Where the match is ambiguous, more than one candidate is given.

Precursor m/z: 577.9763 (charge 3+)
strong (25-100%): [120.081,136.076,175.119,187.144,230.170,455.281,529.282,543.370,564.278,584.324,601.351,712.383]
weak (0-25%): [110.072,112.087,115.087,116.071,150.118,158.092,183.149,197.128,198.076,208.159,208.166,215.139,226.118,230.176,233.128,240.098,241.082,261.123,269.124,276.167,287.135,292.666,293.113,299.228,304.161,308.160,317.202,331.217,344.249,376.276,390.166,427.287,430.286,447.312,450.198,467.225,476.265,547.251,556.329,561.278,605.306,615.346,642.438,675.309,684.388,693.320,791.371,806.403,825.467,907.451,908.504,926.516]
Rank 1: (+229.16)-PQEQLTLEPYER
Match confidence: 0.99
Mods: a TMT 6/10/11-plex tag on the N-terminus | Elemental formula: C74[13C]4H123N18[15N]O25 | Theoretical neutral mass: 1730.9042 Da | Matched intensity: 66% | Backbone bonds with an ion: 10 of 11
Fragment annotation: 112.09: immonium R-17, 136.08: immonium Y, 158.09: y1-17, 175.12: y1, 187.14: internal-LT-28, 197.13: internal-LT-18, 215.14: internal-LT, 230.17: tag ion, 233.13: internal-PY-28, 261.12: internal-PY, 287.14: y2-17, 293.11: internal-YE, 299.23: a1, 304.16: y2, 390.17: internal-EPY, 427.29: a2, 450.20: y3-17, 455.28: b2, 467.23: y3, 547.25: y4-17, 556.33: a3, 564.28: y4, 584.32: b3, 675.31: y5-18, 684.39: a4, 693.32: y5, 712.38: b4, 806.40: y6, 825.47: b5, 907.45: y7, 908.50: b6-18, 926.52: b6

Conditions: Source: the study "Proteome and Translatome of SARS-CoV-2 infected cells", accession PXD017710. This sample is of Homo sapiens origin. The sample: run type: fraction series; material: cells; fraction: 2. The proteins had been digested by trypsin. Fragment spectra were generated by HCD and measured on Q Exactive HF.